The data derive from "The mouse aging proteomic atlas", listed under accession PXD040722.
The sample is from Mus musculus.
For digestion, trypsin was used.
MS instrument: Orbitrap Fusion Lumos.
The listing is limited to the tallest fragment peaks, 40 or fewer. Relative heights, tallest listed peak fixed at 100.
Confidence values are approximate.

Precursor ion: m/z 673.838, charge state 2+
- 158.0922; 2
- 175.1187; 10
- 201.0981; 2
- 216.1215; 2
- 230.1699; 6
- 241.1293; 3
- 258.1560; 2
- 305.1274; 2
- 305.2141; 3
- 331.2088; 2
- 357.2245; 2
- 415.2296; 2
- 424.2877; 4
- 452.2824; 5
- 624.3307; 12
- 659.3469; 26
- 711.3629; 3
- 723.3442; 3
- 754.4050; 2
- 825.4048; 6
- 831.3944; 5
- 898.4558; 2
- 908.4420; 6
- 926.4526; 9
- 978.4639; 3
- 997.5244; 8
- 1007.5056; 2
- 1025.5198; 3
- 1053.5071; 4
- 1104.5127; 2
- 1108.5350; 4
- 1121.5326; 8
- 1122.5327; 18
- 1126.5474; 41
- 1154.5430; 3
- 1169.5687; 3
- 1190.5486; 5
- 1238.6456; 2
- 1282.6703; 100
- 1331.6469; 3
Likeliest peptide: [TMTpro]-FGDSNTVM[Oxidation]R (very strong, 99%)
PTMs: a TMTpro tag on the N-terminus and oxidation on M8
Monoisotopic mass: 1345.6621 Da
Bonds covered: 7 of 8
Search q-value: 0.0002
Protein: Desmoplakin (Dsp, E9Q557)
Protein's organism: Mus musculus
Observed mass: 1345.661 Da
Peaks accounted for: 175.1187 [y1] | 723.3442 [y6] | 452.2824 [b1] | 624.3307 [b3] | 711.3629 [b4] | 825.4048 [b5] | 926.4526 [b6] | 1025.5198 [b7] | 158.0922 [y1-17] | 258.1560 [y2-64] | 305.1274 [y2-17] | 357.2245 [y3-64] | 659.3469 [y6-64] | 831.3944 [y8-64] | 908.4420 [b6-18] | 1007.5056 [b7-18] | 1154.5430 [b8-18] | 424.2877 [a1] | 898.4558 [a6] | 997.5244 [a7] | 305.2141 [whole tag]